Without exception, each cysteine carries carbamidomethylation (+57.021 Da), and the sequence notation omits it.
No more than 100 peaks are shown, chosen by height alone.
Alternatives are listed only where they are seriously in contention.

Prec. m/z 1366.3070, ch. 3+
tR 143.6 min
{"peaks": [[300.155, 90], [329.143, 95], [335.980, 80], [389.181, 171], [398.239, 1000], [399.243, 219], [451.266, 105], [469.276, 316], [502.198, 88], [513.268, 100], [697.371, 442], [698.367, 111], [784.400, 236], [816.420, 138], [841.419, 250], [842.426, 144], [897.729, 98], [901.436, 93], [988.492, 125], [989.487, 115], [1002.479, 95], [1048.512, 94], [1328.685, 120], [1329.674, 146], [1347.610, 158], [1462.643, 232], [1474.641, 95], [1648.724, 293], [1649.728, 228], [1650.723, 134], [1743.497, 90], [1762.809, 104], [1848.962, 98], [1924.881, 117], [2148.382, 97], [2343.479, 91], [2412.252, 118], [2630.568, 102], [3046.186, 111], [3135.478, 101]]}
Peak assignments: y4 398.24, y5 +A 469.28, y7 +PM 697.37, y8 +S 784.40, y9 +G 841.42, y10 +F 988.49, y13 +MNN 1347.61, y14 +D 1462.64, y15 +W 1648.72, y17 +YI 1924.88, b3 +ALD 300.16, b5 +VN 513.27, b8 +PYQ 901.44, b9 +T 1002.48, b12 +NLV 1328.69, int. DVN 329.14, int. PYQ 389.18, y4 M+1 399.24, y9 M+1 842.43, y10 M+1 989.49, y15 M+1 1649.73, y15 M+2 1650.72
Suggested sequence: ALDVNPYQTNLVASGGNESEIYIWDMNNFGSPMAPGPK
Est. probability: 0.90
Modified residues: none | Theoretical neutral mass: 4095.8983 Da | Precursor error: +0.2 ppm | Matched intensity: 72% | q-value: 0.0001 | Protein: Protein transport protein Sec31A (SEC31A, A0A671WPR0) | Protein's organism: Sparus aurata | Measured neutral mass: 4095.899 Da | Order taken from the database: A1-D3, V4-N5, P6-Q8, N10-V12, A13-I21, Y22-I23, M26-N28, P32-M33, P35-K38

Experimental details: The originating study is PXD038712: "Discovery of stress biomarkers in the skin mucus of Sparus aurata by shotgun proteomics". The analysed material came from Sparus aurata. Sample details: material: skin mucus; treatment: hypoxia. Enzyme used for proteolysis: trypsin. Note that the instrument was Q Exactive.